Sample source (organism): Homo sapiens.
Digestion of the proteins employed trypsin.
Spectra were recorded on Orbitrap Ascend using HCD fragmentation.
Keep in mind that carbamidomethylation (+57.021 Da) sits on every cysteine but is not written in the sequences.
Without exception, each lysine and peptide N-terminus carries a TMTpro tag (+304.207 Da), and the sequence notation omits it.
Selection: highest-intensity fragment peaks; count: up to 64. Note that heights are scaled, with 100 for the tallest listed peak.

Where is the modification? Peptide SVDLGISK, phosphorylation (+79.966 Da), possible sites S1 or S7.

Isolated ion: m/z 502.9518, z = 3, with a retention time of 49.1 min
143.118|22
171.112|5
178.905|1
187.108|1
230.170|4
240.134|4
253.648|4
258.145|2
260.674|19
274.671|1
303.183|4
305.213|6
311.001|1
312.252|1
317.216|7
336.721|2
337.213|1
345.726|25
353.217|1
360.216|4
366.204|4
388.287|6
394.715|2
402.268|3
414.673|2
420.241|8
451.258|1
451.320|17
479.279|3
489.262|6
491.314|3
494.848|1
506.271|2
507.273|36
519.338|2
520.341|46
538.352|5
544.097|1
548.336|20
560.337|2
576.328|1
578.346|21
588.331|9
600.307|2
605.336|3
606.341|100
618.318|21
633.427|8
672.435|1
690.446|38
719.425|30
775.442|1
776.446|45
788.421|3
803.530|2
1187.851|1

The residue carrying it is S7: SVDLGIS[Phospho]K. Looking at b3 at 606.341, b4 at 719.425 and b5 at 776.446, the match is with S7, not with S1.

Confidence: confident, 99%
Fragment ions: y1 at 451.320, y2 at 618.318, y3++ at 366.204, y4 at 788.421, y4++ at 394.715, y5++ at 451.258, b2 at 491.314, b3 at 606.341, b4 at 719.425, b5 at 776.446, y2-H3PO4 at 520.341, y2-H2O at 600.307, y2-H3PO4++ at 260.674, y3-H3PO4 at 633.427, y3-H3PO4++ at 317.216, y4-H3PO4 at 690.446, y4-H3PO4++ at 345.726, y5-H3PO4 at 803.530, y5-H3PO4++ at 402.268, b3-H2O at 588.331, a3 at 578.346, int. LG-CO at 143.118, int. LG at 171.112, cleaved tag at 305.213